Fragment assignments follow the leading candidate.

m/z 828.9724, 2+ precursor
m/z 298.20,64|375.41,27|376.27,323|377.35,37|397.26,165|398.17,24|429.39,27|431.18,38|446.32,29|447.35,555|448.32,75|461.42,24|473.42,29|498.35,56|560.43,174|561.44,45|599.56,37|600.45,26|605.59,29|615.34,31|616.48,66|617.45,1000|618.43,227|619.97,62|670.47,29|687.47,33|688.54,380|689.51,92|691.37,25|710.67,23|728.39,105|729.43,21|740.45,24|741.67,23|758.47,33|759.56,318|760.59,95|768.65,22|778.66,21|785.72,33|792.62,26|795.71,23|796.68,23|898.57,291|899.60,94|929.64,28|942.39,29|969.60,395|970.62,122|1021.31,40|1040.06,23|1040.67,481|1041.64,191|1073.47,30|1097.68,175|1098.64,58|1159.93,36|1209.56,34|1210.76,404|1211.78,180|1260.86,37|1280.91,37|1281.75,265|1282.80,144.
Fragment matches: 617.45 is y(4) | 447.35 is y(2) | 1040.67 is b(11) | 1210.76 is b(13) | 969.60 is b(10) | 688.54 is y(5) | 376.27 is y(1) | 759.56 is y(6) | 898.57 is b(9) | 1281.75 is b(14) | 618.43 is y(4) isotope | 1041.64 is b(11) isotope | 1211.78 is b(13) isotope | 1097.68 is b(12) | 560.43 is y(3) | 397.26 is b(4) | 1282.80 is b(14) isotope | 970.62 is b(10) isotope | 728.39 is b(7) | 760.59 is y(6) isotope | 899.60 is b(9) isotope | 689.51 is y(5) isotope | 448.32 is y(2) isotope | 298.20 is b(3) | 1098.64 is b(12) isotope | 498.35 is b(5) | 561.44 is y(3) isotope | 599.56 is y(4)-H2O | 377.35 is y(1) isotope | 1260.86 is y(11) | 670.47 is y(5)-H2O | 929.64 is y(8) | 429.39 is y(2)-H2O | 398.17 is b(4) isotope | 729.43 is b(7) isotope
Ranked matches: {"[Acetyl]-AALVTDDVAAAGIAK[TMT6plex]": "secure"}
Mods: acetylation on the N-terminus and a TMT 6/10/11-plex tag on K15
Formula: C70[13C]4H126N17[15N]O24
Monoisotopic mass: 1655.9297 Da
Mass error: +0.3 ppm
Matched intensity: 88%
Cleavages seen: 10 of 14
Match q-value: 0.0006
From protein: SET domain-containing protein (PECAL_5P08890, A0A8J2X2N8)
Observed mass: 1655.930 Da
Order taken from the database: A1-L3, V8-A9

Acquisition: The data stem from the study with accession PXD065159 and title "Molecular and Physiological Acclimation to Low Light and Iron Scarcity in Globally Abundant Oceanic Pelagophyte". The sample was sourced from Pelagomonas calceolata. Experimental condition: strain: CCMP1756; material: cells; medium: Aquil synthetic seawater; mixed conditions: iron replete, deplete and resupply at high and low light, day and night, plus pooled reference; fraction: 4. Proteolytic enzyme: trypsin. The measurements used LTQ Orbitrap Velos as the mass spectrometer and CID for fragmentation. The fragment scans are low resolution (about ±0.5 m/z).